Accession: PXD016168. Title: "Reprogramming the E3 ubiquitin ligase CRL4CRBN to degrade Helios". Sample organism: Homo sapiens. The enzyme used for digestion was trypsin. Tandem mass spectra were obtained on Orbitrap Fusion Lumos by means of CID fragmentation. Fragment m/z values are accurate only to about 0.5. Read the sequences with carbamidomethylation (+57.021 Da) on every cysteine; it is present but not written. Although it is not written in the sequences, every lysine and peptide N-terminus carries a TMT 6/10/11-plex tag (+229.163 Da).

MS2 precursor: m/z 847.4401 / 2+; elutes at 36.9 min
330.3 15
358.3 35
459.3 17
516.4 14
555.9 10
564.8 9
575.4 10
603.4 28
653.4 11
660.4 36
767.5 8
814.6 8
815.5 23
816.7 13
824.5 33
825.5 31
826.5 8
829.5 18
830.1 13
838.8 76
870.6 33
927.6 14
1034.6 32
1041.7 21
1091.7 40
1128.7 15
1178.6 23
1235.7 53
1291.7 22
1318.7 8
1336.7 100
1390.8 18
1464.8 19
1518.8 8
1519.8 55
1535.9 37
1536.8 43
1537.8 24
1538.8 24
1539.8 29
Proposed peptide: QTGSGPLGNSYVER [firm]
Monoisotopic mass: 1692.8634 Da
Error: +1.3 ppm
Matched intensity: 69%
Bond coverage: 12 of 13
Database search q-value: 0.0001
Source protein: Death domain-associated protein 6 (DAXX, Q9UER7)
Residues: 638-651
Species: Homo sapiens
Residues the ladder does not order: P6-L7
Interpreted peaks:
330.3: a1+
358.3: b1+
459.3: b2+
516.4: b3+
575.4: a4+
603.4: b4+
653.4: y5+
660.4: b5+
767.5: y6+
824.5: y7+
838.8: p-H2O++
870.6: b7+
927.6: b8+
1034.6: y9+
1041.7: b9+
1091.7: y10+
1128.7: b10+
1178.6: y11+
1235.7: y12+
1291.7: b11+
1318.7: y13-H2O+
1336.7: y13+
1390.8: b12+
1519.8: b13+